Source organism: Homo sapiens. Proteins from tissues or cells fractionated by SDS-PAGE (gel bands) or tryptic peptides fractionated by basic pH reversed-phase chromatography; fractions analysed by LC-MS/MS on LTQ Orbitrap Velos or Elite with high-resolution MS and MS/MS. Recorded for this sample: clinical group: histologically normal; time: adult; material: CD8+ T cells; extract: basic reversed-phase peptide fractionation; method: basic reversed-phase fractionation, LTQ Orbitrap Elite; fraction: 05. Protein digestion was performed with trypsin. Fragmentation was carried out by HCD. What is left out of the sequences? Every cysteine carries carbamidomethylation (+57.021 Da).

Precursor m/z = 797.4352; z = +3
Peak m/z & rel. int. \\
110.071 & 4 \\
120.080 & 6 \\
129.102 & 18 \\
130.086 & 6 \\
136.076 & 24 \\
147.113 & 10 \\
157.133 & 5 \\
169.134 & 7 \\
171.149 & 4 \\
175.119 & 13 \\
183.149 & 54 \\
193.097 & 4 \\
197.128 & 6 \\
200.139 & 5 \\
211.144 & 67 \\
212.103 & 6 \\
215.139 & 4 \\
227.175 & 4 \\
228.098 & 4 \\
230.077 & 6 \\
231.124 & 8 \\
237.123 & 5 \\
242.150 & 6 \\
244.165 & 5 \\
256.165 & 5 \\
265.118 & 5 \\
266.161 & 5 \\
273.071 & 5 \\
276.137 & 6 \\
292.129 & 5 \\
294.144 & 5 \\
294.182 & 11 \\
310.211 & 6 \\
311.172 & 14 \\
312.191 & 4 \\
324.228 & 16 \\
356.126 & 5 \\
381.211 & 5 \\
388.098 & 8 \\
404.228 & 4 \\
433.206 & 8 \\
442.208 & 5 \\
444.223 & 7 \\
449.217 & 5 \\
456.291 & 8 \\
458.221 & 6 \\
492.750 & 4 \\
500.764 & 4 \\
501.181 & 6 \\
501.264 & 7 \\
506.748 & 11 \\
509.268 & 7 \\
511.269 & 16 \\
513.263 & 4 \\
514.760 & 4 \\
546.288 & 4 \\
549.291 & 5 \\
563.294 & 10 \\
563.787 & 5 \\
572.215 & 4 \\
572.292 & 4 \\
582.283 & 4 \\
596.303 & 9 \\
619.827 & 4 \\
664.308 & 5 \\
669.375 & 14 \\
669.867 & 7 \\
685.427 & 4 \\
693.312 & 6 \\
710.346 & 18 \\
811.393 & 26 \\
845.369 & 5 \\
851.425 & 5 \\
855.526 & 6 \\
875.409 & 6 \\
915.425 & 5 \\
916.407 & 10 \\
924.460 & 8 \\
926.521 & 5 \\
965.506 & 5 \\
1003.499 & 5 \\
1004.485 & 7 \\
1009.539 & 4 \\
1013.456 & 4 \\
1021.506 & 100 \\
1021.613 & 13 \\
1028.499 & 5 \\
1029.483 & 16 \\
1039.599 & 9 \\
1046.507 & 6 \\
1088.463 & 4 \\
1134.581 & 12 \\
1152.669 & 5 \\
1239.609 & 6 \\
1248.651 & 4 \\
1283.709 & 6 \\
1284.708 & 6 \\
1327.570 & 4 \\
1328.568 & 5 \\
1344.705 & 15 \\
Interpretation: QPM(ox)KPTYAIPIIPITNSSQFK
Reliability: 90%
PTMs: oxidation on M3
Molecular formula: C110H176N26O31S
Share of listed intensity explained: 29%
Bonds covered: 9 of 20
Protein: Enhancer of polycomb homolog 1 (EPC1, Q9H2F5)
Residues whose order the peaks leave open: Q1-P10, S18-Q19
Fragment ions:
120.080	imm F
129.102	y1-18
130.086	y1-17
136.076	imm Y
147.113	y1
294.182	y2
312.191	PIT internal
324.228	IPI internal
356.126	b3-17
404.228	y3-18
433.206	PTYA internal
458.221	b8-18(2+)
509.268	y4
511.269	y9(2+)
513.263	PITNS internal
514.760	b9-18(2+)
546.288	PTYAI internal
563.294	b10-18(2+)
563.787	b10-17(2+)
572.292	b10(2+)
596.303	y5
619.827	b11-18(2+)
693.312	y6-17
710.346	y6
811.393	y7
915.425	b8-18
916.407	b8-17
924.460	y8
1004.485	y9-17